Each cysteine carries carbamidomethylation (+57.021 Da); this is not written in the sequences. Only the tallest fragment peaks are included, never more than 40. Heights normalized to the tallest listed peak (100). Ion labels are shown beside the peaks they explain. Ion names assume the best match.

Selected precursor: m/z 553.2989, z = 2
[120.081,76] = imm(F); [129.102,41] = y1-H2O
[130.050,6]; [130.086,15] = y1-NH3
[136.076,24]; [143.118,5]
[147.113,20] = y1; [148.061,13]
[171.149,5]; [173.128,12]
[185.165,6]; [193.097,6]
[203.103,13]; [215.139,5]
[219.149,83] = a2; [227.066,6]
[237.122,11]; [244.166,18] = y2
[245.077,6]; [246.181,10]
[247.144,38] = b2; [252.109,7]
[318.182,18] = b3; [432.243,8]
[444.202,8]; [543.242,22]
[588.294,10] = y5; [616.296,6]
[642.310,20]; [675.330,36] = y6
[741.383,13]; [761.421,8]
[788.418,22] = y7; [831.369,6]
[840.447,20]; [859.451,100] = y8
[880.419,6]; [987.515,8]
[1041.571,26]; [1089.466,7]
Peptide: FVALSTNEPK (confident, 99%)
Modifications: none; Elemental formula: C50H80N12O16; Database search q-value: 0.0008; Protein: Glucose-6-phosphate isomerase (NEMVEDRAFT_v1g189712, A7SGU1); Location: 243-252; Taxon: Nematostella vectensis; Cleavage: one end was not made by the enzyme

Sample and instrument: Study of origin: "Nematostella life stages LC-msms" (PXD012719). Species sampled: Nematostella vectensis. Protein cleavage by trypsin. Data acquired on Q Exactive. These are deconvoluted peaks, so an ion of higher charge, the precursor included, can appear at its 1+ m/z.